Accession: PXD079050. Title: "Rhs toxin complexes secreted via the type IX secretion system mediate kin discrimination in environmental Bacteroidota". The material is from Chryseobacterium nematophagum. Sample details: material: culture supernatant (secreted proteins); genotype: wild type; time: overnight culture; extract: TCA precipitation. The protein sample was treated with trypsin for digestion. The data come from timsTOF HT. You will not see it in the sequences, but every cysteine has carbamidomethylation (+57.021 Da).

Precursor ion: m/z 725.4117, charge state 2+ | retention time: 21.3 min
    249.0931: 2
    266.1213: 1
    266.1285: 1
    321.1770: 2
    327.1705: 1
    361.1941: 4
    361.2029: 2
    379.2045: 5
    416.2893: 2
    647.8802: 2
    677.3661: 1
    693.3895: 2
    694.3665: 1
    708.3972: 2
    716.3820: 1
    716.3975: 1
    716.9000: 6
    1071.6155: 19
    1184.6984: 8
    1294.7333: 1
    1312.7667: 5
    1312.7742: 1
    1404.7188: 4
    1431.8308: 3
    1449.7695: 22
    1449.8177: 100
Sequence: HQIPQ[Deamidated]SVKDKLR (70%)
Explained peaks: {"1071.6155": "y9", "1184.6984": "y10", "1312.7667": "y11", "266.1213": "b2", "379.2045": "b3", "1294.7333": "y11-18", "647.8802": "y11-18^2+", "361.1941": "b3-18", "716.3975": "precursor-18^2+", "716.9000": "precursor-17^2+", "1449.8177": "precursor"}